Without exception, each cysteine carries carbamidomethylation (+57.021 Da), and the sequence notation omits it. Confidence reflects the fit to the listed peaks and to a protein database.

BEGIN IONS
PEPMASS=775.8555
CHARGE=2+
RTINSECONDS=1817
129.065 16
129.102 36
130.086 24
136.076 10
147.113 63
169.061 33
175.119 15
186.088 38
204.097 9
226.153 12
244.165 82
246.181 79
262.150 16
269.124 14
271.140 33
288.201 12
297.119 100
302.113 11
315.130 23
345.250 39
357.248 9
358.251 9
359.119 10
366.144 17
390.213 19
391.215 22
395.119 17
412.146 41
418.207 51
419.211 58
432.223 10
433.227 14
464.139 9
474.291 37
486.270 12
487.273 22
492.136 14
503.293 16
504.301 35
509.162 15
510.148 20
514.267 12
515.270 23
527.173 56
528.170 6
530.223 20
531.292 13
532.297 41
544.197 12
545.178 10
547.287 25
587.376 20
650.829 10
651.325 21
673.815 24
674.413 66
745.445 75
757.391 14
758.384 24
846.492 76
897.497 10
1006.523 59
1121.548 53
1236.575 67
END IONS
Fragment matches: 147.113: y1 +K, 246.181: y2 +V, 345.250: y3 +V, 474.291: y4 +E, 587.376: y5 +L, 674.413: y6 +S, 745.445: y7 +A, 846.492: y8 +T, 1006.523: y9 +C, 1121.548: y10 +D, 1236.575: y11 +D, 315.130: b3 +EGQ, 545.178: b5 +DD, 129.102: y1-H2O, 130.086: y1-NH3, 673.815: y12-H2O++, 169.061: b2-H2O, 297.119: b3-H2O, 412.146: b4-H2O, 527.173: b5-H2O, 186.088: int GQ, 359.119: int QDD, 492.136: int DDCT
Candidate sequences: {"EGQDDCTASLEVVK": 0.99}
Mods: only the fixed ones; Theoretical neutral mass: 1549.6930 Da; Intensity explained: 56%; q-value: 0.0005; Source protein: Obscurin (PSYICH_LOCUS8494, A0A9P0GFX6); Protein positions: 2915-2928; Taxon: Psylliodes chrysocephalus; Precursor neutral mass: 1549.696 Da; Stretches of unproven order: E1-Q3

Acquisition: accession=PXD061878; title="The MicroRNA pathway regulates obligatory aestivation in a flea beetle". Material from Psylliodes chrysocephalus was analysed. Conditions of this sample: material: whole body, adult females (pool of 4). The digest was prepared with trypsin. Fragmentation was carried out by HCD, with Q Exactive as the instrument.